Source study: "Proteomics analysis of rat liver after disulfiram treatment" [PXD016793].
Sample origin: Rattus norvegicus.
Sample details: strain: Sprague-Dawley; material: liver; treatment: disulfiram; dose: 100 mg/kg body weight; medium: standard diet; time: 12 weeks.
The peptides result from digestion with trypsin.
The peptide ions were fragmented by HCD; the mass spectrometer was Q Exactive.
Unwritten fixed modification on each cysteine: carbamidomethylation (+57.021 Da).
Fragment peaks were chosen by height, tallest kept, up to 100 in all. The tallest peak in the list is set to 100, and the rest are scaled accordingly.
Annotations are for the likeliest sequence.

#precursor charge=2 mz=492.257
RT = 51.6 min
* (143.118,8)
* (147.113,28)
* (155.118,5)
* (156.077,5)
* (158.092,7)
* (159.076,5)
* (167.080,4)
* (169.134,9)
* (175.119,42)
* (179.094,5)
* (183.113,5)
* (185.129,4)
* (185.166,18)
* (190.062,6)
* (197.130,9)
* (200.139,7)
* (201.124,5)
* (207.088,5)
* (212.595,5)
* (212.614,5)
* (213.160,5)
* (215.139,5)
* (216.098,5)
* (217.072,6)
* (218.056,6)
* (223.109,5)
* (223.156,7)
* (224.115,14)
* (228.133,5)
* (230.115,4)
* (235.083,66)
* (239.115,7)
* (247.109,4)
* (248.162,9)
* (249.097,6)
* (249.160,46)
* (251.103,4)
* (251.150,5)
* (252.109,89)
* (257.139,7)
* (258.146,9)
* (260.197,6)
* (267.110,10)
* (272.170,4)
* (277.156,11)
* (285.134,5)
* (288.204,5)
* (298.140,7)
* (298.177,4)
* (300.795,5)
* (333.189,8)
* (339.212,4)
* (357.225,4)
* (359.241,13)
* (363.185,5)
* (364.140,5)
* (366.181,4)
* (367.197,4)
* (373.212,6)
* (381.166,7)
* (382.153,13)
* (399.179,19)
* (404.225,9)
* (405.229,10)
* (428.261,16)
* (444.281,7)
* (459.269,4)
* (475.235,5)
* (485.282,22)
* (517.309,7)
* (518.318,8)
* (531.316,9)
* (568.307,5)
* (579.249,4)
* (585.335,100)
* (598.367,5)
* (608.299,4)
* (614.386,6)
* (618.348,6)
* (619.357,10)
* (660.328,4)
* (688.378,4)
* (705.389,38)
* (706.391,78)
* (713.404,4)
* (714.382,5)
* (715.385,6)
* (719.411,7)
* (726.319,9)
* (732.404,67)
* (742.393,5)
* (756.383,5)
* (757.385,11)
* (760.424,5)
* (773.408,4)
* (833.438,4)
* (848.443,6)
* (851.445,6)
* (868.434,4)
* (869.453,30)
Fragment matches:
m/z 175.119: y1
m/z 288.204: y2
m/z 359.241: y3
m/z 585.335: y5
m/z 732.404: y6
m/z 252.109: b2
m/z 399.179: b3
m/z 158.092: y1-17
m/z 568.307: y5-17
m/z 715.385: y6-17
m/z 851.445: y7-18
m/z 235.083: b2-17
m/z 381.166: b3-18
m/z 382.153: b3-17
m/z 224.115: a2
m/z 185.129: AL internal
m/z 257.139: HF-28 internal
m/z 285.134: HF internal
m/z 298.140: PEA internal
Candidate peptides:
* NHFPEALR - 99%
PTMs: none; Formula: C44H66N14O12; Monoisotopic mass: 982.4985 Da; Share of listed intensity explained: 41%; Bonds covered: 5 of 7; Neutral mass: 982.499 Da